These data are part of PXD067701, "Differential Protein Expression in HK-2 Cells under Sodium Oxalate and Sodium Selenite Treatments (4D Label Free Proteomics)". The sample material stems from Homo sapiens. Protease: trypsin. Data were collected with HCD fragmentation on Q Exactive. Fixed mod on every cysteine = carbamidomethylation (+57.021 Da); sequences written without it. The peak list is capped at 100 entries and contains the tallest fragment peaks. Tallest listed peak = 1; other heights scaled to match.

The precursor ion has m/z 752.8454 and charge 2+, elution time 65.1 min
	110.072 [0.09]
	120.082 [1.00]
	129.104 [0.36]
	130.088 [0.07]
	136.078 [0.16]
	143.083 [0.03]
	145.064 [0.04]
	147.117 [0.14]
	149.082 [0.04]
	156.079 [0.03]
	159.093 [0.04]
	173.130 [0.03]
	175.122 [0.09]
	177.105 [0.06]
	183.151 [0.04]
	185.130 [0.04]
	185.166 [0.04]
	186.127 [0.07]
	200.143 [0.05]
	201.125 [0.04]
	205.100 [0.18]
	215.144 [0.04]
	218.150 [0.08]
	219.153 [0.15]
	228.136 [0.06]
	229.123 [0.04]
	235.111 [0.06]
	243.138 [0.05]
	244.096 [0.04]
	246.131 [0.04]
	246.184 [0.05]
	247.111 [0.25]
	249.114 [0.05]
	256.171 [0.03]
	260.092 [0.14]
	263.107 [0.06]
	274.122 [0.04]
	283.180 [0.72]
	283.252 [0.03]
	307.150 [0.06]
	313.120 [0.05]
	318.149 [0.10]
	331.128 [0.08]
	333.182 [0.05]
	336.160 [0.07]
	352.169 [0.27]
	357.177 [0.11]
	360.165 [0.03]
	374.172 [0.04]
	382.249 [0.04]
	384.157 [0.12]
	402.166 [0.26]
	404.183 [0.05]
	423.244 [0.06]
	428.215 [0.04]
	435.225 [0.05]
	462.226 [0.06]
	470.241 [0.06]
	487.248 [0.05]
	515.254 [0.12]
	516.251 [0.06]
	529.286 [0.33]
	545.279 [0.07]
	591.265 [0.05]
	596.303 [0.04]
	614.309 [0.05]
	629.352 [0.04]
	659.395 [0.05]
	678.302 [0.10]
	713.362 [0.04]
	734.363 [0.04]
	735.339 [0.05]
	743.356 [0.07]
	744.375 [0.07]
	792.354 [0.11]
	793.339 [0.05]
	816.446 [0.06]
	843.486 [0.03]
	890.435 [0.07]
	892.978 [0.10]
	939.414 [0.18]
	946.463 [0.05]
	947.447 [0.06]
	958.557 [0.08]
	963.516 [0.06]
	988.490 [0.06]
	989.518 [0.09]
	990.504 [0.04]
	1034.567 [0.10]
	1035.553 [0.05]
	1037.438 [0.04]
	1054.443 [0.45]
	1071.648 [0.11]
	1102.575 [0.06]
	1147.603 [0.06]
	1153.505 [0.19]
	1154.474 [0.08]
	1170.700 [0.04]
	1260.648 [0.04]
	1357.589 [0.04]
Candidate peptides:
* FGFVDFNSEEDAK	99%
Molecular formula: C68H93N15O24
Precursor error: +16.2 ppm
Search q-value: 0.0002
Measured neutral mass: 1503.676 Da
Fragment matches: 120.08: F immonium | 129.10: y1-18 | 130.09: y1-17 | 147.12: y1 | 177.11: a2 | 200.14: y2-18 | 201.13: y2-17 | 205.10: b2 | 218.15: y2 | 313.12: int(NSE-18) | 331.13: int(NSE) | 333.18: y3 | 352.17: b3 | 462.23: y4 | 591.27: y5 | 678.30: y6 | 792.35: y7 | 939.41: y8 | 1054.44: y9 | 1153.51: y10 | 1154.47: b10-18 | 1357.59: y12